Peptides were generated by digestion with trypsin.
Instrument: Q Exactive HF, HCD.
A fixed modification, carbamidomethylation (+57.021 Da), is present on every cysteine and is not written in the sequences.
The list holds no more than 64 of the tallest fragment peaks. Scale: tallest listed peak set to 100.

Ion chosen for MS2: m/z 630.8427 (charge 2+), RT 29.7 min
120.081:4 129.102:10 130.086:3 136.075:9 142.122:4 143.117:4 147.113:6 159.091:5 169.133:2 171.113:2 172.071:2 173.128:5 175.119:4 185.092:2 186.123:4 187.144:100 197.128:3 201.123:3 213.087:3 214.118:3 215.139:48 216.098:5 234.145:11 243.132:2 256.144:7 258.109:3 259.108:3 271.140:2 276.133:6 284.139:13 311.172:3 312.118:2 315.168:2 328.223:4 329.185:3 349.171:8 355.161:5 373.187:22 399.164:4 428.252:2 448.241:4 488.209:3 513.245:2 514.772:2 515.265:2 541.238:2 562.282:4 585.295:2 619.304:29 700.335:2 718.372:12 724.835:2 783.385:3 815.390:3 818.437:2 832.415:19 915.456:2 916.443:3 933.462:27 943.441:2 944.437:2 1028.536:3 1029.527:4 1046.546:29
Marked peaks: 147.11 is y1; 234.15 is y2; 349.17 is y3; 448.24 is y4; 562.28 is y5; 619.30 is y6; 718.37 is y7; 832.42 is y8; 933.46 is y9; 1046.55 is y10; 215.14 is b2; 328.22 is b3; 129.10 is y1-H2O; 130.09 is y1-NH3; 815.39 is y8-NH3; 915.46 is y9-H2O; 916.44 is y9-NH3; 1028.54 is y10-H2O; 1029.53 is y10-NH3; 514.77 is y10-H2O++; 515.27 is y10-NH3++; 197.13 is b2-H2O; 187.14 is a2; 172.07 is internal-GN; 186.12 is internal-NV-CO; 214.12 is internal-NV; 216.10 is internal-TN; 271.14 is internal-NVG; 315.17 is internal-TNV; 428.25 is internal-LTNV
Putative peptide: TILTNVGNVDSK (0.99)
Modifications: none | Formula: C53H93N15O20 | Monoisotopic mass: 1259.6721 Da | Precursor mass error: -1.0 ppm | Bonds covered: 10 of 11 | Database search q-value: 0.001 | Neutral mass: 1259.671 Da